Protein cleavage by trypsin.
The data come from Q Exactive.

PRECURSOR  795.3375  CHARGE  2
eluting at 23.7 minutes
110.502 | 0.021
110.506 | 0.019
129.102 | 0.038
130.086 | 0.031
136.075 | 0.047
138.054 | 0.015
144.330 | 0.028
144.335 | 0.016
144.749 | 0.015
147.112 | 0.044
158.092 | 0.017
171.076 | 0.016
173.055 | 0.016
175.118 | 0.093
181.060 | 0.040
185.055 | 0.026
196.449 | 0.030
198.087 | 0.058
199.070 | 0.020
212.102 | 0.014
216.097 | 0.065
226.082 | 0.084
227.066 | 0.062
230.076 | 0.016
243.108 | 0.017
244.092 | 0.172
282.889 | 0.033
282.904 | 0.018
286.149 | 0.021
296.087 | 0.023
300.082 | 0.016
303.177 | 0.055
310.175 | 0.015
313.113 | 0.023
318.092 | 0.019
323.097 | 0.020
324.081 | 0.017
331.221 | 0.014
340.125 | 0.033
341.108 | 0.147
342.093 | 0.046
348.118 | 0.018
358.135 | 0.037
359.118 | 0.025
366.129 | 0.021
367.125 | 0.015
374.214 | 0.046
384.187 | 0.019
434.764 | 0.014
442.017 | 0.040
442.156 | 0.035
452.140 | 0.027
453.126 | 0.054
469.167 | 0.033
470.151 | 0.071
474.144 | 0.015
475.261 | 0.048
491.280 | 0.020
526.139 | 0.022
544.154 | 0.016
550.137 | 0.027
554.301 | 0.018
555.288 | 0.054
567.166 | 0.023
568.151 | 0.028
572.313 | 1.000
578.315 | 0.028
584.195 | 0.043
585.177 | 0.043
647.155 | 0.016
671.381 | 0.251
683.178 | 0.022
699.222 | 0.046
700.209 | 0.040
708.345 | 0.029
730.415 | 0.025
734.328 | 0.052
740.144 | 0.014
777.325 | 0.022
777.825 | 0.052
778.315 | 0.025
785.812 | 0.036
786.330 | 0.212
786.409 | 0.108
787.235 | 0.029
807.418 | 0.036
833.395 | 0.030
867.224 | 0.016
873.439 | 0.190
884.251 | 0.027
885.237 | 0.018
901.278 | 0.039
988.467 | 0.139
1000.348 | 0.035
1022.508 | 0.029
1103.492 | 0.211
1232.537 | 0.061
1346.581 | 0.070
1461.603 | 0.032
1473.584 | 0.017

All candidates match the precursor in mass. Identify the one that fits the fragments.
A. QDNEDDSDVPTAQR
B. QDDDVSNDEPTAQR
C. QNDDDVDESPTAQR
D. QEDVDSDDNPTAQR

Answer: A

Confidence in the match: 99%
Fragment assignments: 158.092 y1-NH3; 175.118 y1; 216.097 a2; 226.082 b2-H2O; 227.066 b2-NH3; 230.076 int DN; 244.092 b2; 286.149 y2-NH3; 300.082 int DDS-H2O; 303.177 y2; 318.092 int DDS; 340.125 b3-H2O; 341.108 b3-NH3; 358.135 b3; 359.118 int DNE; 374.214 y3; 469.167 b4-H2O; 470.151 b4-NH3; 474.144 int DNED; 475.261 y4; 554.301 y5-H2O; 555.288 y5-NH3; 572.313 y5; 584.195 b5-H2O; 585.177 b5-NH3; 671.381 y6; 699.222 b6-H2O; 700.209 b6-NH3; 786.330 p-H2O^2+; 786.409 y7; 787.235 b7-NH3; 873.439 y8; 901.278 b8-H2O; 988.467 y9; 1000.348 b9-H2O; 1103.492 y10; 1232.537 y11; 1346.581 y12; 1461.603 y13